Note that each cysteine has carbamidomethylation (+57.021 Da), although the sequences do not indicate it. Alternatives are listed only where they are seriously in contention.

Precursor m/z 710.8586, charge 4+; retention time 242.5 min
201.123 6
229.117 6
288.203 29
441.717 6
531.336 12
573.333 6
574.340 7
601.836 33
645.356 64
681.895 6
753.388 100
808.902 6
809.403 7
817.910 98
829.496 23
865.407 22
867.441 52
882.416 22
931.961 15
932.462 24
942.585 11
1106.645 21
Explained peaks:
y4 531.336
y10^2 601.836
y11^2 +S 645.356
y13^2 +SE 753.388
y14^2 +E 817.910
y15^2 +V 867.441
y16^2 +E 931.961
b8 865.407
y14-18^2 808.902
y14-17^2 809.403
internal-TV 201.123
internal-ID 229.117
y16^2 M+1 932.462
Call: FAGIDVFDIEVESESPQAFIDTVRR
How sure: highly likely, 90%
Theoretical neutral mass: 2839.4028 Da
Share of listed intensity explained: 77%
Bond coverage: 8 of 24
Stretches of unproven order: F1-D8, S13-E14, P16-D21, T22-R25

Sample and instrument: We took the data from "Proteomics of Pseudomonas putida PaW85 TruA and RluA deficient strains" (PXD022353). The sample was prepared from Pseudomonas putida KT2440. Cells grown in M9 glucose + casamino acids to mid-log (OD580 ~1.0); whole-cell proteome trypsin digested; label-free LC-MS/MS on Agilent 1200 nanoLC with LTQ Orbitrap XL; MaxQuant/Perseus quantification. Sample conditions: strain: PaW85 (KT2440 isogenic); material: whole cells; genotype: rluA deletion; medium: M9 glucose + casamino acids; time: mid-log phase. Digestion enzyme: trypsin. Instrument | LTQ Orbitrap XL.